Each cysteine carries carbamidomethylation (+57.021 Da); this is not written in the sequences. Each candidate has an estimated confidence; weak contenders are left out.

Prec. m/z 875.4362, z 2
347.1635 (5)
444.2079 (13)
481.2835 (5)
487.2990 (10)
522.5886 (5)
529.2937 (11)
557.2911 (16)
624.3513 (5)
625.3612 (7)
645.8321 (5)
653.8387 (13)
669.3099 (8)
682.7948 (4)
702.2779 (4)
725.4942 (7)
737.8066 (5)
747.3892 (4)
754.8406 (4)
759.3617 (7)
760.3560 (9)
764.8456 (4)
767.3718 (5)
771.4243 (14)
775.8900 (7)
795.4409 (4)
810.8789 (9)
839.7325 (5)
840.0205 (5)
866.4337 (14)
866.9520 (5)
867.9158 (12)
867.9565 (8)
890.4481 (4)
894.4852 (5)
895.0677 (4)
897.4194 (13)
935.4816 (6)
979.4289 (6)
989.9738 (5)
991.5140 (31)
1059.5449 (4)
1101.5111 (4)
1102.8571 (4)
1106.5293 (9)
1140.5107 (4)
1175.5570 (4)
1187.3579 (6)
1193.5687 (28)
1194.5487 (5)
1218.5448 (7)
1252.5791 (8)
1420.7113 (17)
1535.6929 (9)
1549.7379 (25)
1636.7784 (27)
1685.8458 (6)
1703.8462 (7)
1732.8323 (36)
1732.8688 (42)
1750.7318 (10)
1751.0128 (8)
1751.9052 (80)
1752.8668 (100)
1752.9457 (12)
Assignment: ISENLSDGYFHSRPK
Match probability: 0.99
Lower-ranked matches: none
Calculated monoisotopic mass: 1748.8482 Da | Intensity explained: 32% | Species: Chryseobacterium nematophagum | Order taken from the database: G8-Y9, S12-K15
Assigned peaks:
b4: 444.2079
y4: 487.2990
a5: 529.2937
b5: 557.2911
y5: 624.3513
y11^2+: 653.8387
b7: 759.3617
y6: 771.4243
p-H2O^2+: 866.4337
b9: 979.4289
y8: 991.5140
y9: 1106.5293
y10-H2O: 1175.5570
y10: 1193.5687
y12: 1420.7113
y13: 1549.7379
y14: 1636.7784

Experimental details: Sample from Chryseobacterium nematophagum. enzyme=trypsin. These spectra were measured on timsTOF HT.